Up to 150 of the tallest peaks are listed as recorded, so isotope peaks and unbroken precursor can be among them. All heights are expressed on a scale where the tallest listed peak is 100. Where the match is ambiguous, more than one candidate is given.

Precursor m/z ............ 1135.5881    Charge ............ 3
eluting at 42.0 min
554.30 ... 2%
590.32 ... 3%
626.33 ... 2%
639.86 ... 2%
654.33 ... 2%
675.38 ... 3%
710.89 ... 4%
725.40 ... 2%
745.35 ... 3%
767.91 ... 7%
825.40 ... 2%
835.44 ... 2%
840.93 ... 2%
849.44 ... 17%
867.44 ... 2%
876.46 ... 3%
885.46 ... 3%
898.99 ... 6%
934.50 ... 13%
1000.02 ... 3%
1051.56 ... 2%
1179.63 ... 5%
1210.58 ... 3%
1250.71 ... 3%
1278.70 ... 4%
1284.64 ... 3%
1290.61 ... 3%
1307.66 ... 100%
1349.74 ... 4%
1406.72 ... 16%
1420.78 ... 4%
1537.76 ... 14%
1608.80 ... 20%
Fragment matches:
  1307.66 y12
  1608.80 y15
  849.44 b17^2+
  1406.72 y13
  1537.76 y14
  934.50 b19^2+
  767.91 b16^2+
  898.99 b18^2+
  1179.63 b12
  710.89 b15^2+
  1278.70 b13
  1420.78 b15
  1349.74 b14
  1210.58 y11
  1290.61 y12-NH3
  1250.71 a13
  1000.02 b20^2+
  675.38 b14^2+
  590.32 b12^2+
  1051.56 b11
  825.40 y7
  639.86 b13^2+
  654.33 y12^2+
  554.30 b6
  626.33 PPVGFQ internal
  840.93 b17-NH3^2+
Call: VGRGPSPPVGFQVAANYVAMVPSGQIFDSSLEK, 0.90
Formula: C153H238N40O46S; Mass error: +5.6 ppm; Matched intensity: 94%; Bond coverage: 14 of 32; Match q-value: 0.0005; Measured neutral mass: 3403.742 Da; Order taken from the database: V1-S6, P7-F11, S23-I26, F27-K33

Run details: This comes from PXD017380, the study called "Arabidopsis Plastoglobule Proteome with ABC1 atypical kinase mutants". Organism(s): Arabidopsis thaliana. Thylakoids pelleted from leaf homogenate; plastoglobules released by sonication and floated on sucrose, lyophilized; SDS-PAGE, lanes cut into 7 or 9 slices, in-gel trypsin digestion; label-free nano-LC-MS/MS on Q Exactive. Conditions of this sample: strain: Col-0; time: 2.5 weeks growth; medium: soil, 16 hour photoperiod. Proteins were digested with trypsin. Note that the instrument was Q Exactive.